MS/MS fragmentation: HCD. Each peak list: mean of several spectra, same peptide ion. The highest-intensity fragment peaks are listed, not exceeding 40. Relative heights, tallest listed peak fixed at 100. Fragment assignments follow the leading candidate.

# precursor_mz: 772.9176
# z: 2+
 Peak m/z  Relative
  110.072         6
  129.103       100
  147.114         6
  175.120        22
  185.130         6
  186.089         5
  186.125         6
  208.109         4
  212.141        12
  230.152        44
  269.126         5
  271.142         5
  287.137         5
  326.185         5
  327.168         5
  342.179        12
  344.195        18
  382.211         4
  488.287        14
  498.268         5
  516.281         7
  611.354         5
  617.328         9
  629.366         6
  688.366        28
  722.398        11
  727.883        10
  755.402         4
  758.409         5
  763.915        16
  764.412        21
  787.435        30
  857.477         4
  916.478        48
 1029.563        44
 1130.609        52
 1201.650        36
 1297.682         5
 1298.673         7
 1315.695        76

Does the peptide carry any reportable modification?
None to report.

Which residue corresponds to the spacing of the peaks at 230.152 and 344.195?
Delta = 114.043; match: asparagine (N) (residue mass 114.043).

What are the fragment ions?
175.120  y(1)
185.130  int AL
186.089  int NA
212.141  b(2)-18
230.152  b(2)
287.137  y(2)-17
326.185  b(3)-18
327.168  b(3)-17
344.195  b(3)
488.287  y(4)
498.268  b(5)-18
516.281  b(5)
611.354  b(6)-18
617.328  y(5)
629.366  b(6)
688.366  y(6)
722.398  y(13)(2+)
758.409  b(7)
763.915  parent-18(2+)
764.412  parent-17(2+)
787.435  y(7)
857.477  b(8)
916.478  y(8)
1029.563  y(9)
1130.609  y(10)
1201.650  y(11)
1297.682  y(12)-18
1298.673  y(12)-17
1315.695  y(12)

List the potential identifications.
* TKNATLEVAEALER (prob. 99%)